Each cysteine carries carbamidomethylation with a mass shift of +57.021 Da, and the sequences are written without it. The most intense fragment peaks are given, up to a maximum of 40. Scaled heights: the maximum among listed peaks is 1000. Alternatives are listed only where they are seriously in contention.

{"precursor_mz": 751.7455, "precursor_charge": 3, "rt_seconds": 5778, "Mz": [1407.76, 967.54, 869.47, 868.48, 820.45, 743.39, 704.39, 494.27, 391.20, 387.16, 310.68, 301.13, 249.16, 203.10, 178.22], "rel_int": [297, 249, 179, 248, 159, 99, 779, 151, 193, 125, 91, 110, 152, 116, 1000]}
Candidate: YLNWIGVPTK[GG]VFNLGVYR
Confidence in the match: good
Molecular formula: C108H161N27O26; Calculated mass: 2252.2106 Da; Mass error: +1.8 ppm; Explained intensity: 55%; Backbone bonds with an ion: 5 of 17; From protein: 6-phosphofructo-2-kinase/fructose-2,6-bisphosphatase 2 (PFKFB2, O60825); Order not fixed by the main ion series: Y1-N3, W4-V7, P8-K10, F12-L14, G15-R18
Peaks accounted for: a2 (249.16), NW internal (301.13), b3 (391.20), y4 (494.27), y11^2+ (704.39), y7 (868.48), y8 (967.54), y11 (1407.76)

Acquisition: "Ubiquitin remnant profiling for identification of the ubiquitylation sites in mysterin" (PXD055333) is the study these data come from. Sample from Homo sapiens. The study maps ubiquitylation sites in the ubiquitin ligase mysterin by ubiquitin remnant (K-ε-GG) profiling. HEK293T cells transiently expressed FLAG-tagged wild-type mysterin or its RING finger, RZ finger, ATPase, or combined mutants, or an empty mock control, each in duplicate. Sample details: strain: HEK293T; material: cells; genotype: mysterin wild type overexpression; extract: K-ε-GG ubiquitin remnant peptide enrichment. Protease for the digest: trypsin. MS2 spectra: HCD, acquired on Orbitrap Fusion Lumos.